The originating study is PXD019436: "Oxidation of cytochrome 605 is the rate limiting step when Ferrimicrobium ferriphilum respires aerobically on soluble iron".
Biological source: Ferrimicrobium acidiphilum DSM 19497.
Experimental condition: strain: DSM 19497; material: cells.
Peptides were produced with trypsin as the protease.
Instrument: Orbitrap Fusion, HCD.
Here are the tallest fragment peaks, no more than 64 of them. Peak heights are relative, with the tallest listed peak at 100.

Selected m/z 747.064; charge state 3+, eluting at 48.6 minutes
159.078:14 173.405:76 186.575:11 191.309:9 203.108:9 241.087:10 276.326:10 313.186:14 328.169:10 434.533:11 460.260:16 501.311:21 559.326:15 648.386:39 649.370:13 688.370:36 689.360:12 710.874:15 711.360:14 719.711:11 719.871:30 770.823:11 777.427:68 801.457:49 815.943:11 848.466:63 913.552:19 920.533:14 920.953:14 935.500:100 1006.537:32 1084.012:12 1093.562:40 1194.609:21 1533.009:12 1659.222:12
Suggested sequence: LAQFVELPFTSASAEFNVLR
Confidence: near certain, 99%
Close rivals: none close
PTMs: none
Elemental formula: C104H159N25O30
Explained intensity: 67%
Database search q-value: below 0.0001
Protein's organism: Ferrimicrobium acidiphilum
Residues the ladder does not order: L1-Q3, P8-F9, N17-R20
Annotation: int. SA 159.078 | b3 313.186 | b4 460.260 | y4 501.311 | b5 559.326 | y5 648.386 | b6 688.370 | y13-H2O 2+ 710.874 | y13-NH3 2+ 711.360 | y13 2+ 719.871 | y6 777.427 | b7 801.457 | y7 848.466 | y8 935.500 | y9 1006.537 | y10 1093.562 | y11 1194.609